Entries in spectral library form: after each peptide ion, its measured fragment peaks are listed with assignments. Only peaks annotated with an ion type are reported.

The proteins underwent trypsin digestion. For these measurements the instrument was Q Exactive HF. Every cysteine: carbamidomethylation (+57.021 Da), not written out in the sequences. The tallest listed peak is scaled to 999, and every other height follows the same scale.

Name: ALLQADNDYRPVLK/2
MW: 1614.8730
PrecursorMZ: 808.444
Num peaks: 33
129.102 392 y1-H2O
130.086 283 y1-NH3
136.076 614 immonium Y
147.112 409 y1
157.133 751 a2
169.133 192 internal PV-CO
185.128 999 b2
197.127 168 internal PV
199.179 124 internal LL-CO
200.102 43 internal QA
214.154 46 internal LQ-CO
227.174 40 internal LL
242.149 479 internal LQ
260.195 162 y2
298.211 285 b3
313.187 57 internal LQA
320.165 35 internal YR
456.315 163 y4
612.417 45 y5
650.833 75 y11-H2O²⁺
651.326 153 y11-NH3²⁺
659.835 72 y11²⁺
775.481 604 y6
890.507 37 y7
1004.554 277 y8
1119.578 340 y9
1173.572 134 y10-NH3
1190.617 671 y10
1301.646 203 y11-NH3
1302.631 64 y11-NH3+i
1318.682 280 y11
1431.737 109 y12
1432.762 60 y12+i
Certainty: 99%

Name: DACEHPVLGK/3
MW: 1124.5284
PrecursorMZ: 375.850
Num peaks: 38
84.045 132 immonium E-H2O
84.081 919 immonium K-NH3
86.097 445 immonium L/I
88.040 572 a1
101.108 32 immonium K
102.055 108 immonium E
110.072 804 immonium H
129.102 900 y1-H2O
130.086 328 y1-NH3
133.043 178 immonium C(cam)
143.118 138 internal LG-CO
147.113 353 y1
159.076 999 a2
159.112 25 y3²⁺
169.061 111 b2-H2O
169.133 203 internal PV-CO
171.112 39 internal LG
186.123 170 y2-H2O
187.071 178 b2
187.108 171 y2-NH3
197.128 165 internal PV
204.134 760 y2
235.118 49 internal HP
249.098 167 internal EH-H2O
257.173 156 y5²⁺
262.085 60 internal CE-CO
267.109 167 internal EH
290.079 31 internal CE
310.212 88 internal PVL
313.828 24 y8³⁺
317.218 306 y3
325.704 46 y6²⁺
367.237 34 internal PVLG
381.219 59 y7-H2O²⁺
416.284 56 y4
427.140 198 internal CEH
470.238 30 y8²⁺
513.340 448 y5
Certainty: 99%

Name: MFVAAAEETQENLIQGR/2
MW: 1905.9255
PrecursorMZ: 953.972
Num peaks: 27
143.081 70 internal AA
171.113 101 internal VA
175.118 411 y1
228.133 59 internal NL
232.140 457 y2
242.148 96 internal IQ
251.123 868 a2
279.116 999 b2
318.180 291 internal FVA
360.201 513 y3
378.184 588 b3
449.220 76 b4
473.280 231 y4
586.360 107 y5
700.406 216 y6
829.453 120 y7
944.981 105 parent-H2O²⁺
957.503 300 y8
1058.563 612 y9
1187.599 493 y10
1299.601 109 y11-NH3
1316.625 607 y11
1370.647 92 y12-NH3
1387.683 825 y12
1458.705 619 y13
1529.760 480 y14
1530.742 281 b14-NH3
Certainty: 99%